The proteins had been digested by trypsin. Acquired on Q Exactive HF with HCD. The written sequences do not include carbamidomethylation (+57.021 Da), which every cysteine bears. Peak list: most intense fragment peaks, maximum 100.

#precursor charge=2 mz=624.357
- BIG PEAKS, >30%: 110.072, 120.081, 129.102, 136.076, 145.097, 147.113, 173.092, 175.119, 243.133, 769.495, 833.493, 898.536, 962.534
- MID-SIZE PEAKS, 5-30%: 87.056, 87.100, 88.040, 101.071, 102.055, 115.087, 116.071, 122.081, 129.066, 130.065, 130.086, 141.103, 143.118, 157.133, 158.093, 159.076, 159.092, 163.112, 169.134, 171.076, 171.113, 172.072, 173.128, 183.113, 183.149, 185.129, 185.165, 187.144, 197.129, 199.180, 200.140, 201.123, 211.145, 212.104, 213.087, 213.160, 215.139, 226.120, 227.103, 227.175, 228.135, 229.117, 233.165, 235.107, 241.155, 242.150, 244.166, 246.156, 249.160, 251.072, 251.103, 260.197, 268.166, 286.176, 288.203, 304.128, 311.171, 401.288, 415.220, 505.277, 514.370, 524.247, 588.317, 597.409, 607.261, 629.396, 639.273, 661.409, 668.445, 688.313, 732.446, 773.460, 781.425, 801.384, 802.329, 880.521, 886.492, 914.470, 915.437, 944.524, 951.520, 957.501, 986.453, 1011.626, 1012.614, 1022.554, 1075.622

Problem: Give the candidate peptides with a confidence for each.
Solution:
- TAIETAM(+15.99)LLLR | 99%

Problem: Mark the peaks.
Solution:
| m/z | ion |
|---|---|
| 102.055 | immonium E |
| 145.097 | a2 |
| 158.093 | y1-NH3 |
| 173.092 | b2 |
| 175.119 | y1 |
| 268.166 | b3-H2O |
| 286.176 | b3 |
| 288.203 | y2 |
| 401.288 | y3 |
| 415.220 | b4 |
| 514.370 | y4 |
| 597.409 | y5-CH4SO |
| 661.409 | y5 |
| 668.445 | y6-CH4SO |
| 732.446 | y6 |
| 769.495 | y7-CH4SO |
| 833.493 | y7 |
| 898.536 | y8-CH4SO |
| 944.524 | y8-H2O |
| 962.534 | y8 |
| 1011.626 | y9-CH4SO |
| 1075.622 | y9 |

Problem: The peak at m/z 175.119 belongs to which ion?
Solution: m/z 175.119 is identified as y1, representing the last residue (R), charge 1+.

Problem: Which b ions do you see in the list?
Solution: b2, b3 and b4.

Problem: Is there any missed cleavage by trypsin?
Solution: It has none.

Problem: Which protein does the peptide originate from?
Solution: T-complex protein 1 subunit gamma (pdam_00010400, A0A3M6UR08, Pocillopora damicornis), residues 357 to 367; it is shared, with other genes numbering 1.